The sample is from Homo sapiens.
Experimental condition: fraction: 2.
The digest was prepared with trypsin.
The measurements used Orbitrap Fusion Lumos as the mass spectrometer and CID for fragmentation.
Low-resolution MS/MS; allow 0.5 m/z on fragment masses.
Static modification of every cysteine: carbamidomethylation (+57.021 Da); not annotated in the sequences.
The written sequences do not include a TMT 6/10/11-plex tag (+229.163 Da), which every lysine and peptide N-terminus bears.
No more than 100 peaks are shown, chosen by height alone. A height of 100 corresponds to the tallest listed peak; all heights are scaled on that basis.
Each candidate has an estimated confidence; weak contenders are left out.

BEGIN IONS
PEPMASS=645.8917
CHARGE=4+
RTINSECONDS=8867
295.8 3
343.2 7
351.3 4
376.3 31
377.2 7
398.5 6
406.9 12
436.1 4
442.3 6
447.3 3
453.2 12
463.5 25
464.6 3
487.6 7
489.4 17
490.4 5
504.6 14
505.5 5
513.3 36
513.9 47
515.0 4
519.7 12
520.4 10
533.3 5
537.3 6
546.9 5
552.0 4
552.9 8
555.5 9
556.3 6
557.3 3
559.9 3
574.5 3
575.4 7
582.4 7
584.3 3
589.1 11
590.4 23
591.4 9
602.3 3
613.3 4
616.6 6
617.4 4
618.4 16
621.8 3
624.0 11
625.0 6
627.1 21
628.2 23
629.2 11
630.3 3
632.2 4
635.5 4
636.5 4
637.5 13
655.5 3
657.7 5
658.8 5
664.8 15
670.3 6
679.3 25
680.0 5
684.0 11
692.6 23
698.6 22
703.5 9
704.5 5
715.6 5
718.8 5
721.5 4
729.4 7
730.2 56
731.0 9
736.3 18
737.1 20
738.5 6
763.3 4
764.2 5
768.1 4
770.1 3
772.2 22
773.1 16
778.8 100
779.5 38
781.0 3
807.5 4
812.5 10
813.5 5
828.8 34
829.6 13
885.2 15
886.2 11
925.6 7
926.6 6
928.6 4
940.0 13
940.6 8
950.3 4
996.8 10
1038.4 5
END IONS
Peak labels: -
Assignment: not identified
Precursor neutral mass: 2579.538 Da